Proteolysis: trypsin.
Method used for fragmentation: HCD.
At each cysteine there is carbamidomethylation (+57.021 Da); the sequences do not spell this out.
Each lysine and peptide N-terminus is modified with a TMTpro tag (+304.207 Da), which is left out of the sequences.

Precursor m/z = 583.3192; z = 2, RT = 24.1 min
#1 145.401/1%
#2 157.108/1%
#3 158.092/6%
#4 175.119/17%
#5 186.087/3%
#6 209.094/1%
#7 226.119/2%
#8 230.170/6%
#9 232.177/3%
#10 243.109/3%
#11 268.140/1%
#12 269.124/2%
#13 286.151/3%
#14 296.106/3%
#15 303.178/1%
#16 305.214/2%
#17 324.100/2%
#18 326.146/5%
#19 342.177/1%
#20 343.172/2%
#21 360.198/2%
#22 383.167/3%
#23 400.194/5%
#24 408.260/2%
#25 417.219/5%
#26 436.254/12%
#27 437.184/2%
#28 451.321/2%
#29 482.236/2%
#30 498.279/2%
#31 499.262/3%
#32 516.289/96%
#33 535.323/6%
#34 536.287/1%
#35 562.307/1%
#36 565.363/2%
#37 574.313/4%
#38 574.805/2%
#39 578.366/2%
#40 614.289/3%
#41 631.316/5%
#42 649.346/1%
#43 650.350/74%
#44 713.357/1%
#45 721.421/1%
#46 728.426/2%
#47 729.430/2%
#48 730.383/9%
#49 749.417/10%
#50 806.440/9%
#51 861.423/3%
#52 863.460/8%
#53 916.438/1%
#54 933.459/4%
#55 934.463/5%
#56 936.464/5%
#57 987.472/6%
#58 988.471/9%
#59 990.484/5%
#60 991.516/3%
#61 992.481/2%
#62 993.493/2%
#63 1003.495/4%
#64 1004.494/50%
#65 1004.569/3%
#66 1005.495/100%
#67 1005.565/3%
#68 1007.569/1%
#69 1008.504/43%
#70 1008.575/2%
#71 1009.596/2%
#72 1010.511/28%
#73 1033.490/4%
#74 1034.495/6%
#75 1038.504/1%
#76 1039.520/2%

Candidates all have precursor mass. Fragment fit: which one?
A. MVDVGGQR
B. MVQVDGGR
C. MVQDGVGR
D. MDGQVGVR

A, sequence MVDVGGQR.

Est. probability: 0.99
What each peak is:
| m/z | ion |
|---|---|
| 157.108 | y1-H2O+ |
| 158.092 | y1-NH3+ |
| 175.119 | y1+ |
| 186.087 | internal GQ |
| 243.109 | internal GGQ |
| 286.151 | y2-NH3+ |
| 303.178 | y2+ |
| 305.214 | tag ion |
| 342.177 | internal VGGQ |
| 343.172 | y3-NH3+ |
| 360.198 | y3+ |
| 400.194 | y4-NH3+ |
| 408.260 | a1+ |
| 417.219 | y4+ |
| 436.254 | b1+ |
| 499.262 | y5-NH3+ |
| 516.289 | y5+ |
| 535.323 | b2+ |
| 574.313 | precursor-H2O++ |
| 574.805 | precursor-NH3++ |
| 614.289 | y6-NH3+ |
| 631.316 | y6+ |
| 650.350 | b3+ |
| 713.357 | y7-NH3+ |
| 721.421 | a4+ |
| 730.383 | y7+ |
| 749.417 | b4+ |
| 806.440 | b5+ |
| 863.460 | b6+ |
| 991.516 | b7+ |